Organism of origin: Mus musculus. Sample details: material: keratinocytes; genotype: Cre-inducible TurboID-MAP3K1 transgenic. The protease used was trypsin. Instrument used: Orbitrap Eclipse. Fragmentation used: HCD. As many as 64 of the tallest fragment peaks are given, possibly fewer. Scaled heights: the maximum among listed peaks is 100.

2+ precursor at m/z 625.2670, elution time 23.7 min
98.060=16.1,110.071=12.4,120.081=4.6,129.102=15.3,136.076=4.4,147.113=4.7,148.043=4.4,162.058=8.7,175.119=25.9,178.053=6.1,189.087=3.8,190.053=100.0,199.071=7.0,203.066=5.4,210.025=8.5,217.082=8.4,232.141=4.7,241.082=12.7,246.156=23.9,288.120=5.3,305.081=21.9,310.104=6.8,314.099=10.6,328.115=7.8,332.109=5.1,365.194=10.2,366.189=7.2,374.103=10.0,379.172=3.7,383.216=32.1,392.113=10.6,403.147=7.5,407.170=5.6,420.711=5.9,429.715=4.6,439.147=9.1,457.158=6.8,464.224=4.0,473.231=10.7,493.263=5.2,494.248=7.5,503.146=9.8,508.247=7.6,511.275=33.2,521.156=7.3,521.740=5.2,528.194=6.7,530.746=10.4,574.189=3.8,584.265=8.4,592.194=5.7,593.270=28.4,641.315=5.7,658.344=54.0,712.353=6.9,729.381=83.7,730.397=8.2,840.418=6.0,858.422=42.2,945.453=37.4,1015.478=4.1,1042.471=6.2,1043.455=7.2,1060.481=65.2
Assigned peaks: 175.119 y1 +R | 246.156 y2 +A | 383.216 y3 +H | 511.275 y4 +Q | 658.344 y5 +F | 729.381 y6 +A | 365.194 y6²⁺ | 858.422 y7 +E | 429.715 y7²⁺ | 945.453 y8 +S | 473.231 y8²⁺ | 1060.481 y9 +D | 530.746 y9²⁺ | 190.053 b1 +(+42.01)-M(+15.99) | 305.081 b2 +D | 392.113 b3 +S | 521.156 b4 +E | 592.194 b5 +A | 366.189 y3-NH3 | 493.263 y4-H2O | 494.248 y4-NH3 | 641.315 y5-NH3 | 712.353 y6-NH3 | 840.418 y7-H2O | 420.711 y7-H2O²⁺ | 464.224 y8-H2O²⁺ | 1042.471 y9-H2O | 1043.455 y9-NH3 | 521.740 y9-H2O²⁺ | 241.082 b2-CH4SO | 328.115 b3-CH4SO | 374.103 b3-H2O | 457.158 b4-CH4SO | 503.146 b4-H2O | 528.194 b5-CH4SO | 162.058 a1 | 593.270 prec-CH4SO²⁺ | 189.087 internal SE-CO | 199.071 internal SE-H2O | 203.066 internal DS | 217.082 internal SE | 288.120 internal SEA | 314.099 internal DSE-H2O | 332.109 internal DSE | 403.147 internal DSEA | 110.071 imm H | 120.081 imm F
Potential peptides: {"(+42.01)-M(+15.99)DSEAFQHAR": "very strong, 99%"}
Modifications: acetylation on the N-terminus and oxidation on M1
Chemical formula: C51H76N16O19S
Intensity explained: 87%
From protein: RelA-associated inhibitor (Ppp1r13l, Q5I1X5)
Position in protein: 1-10
Protein's organism: Mus musculus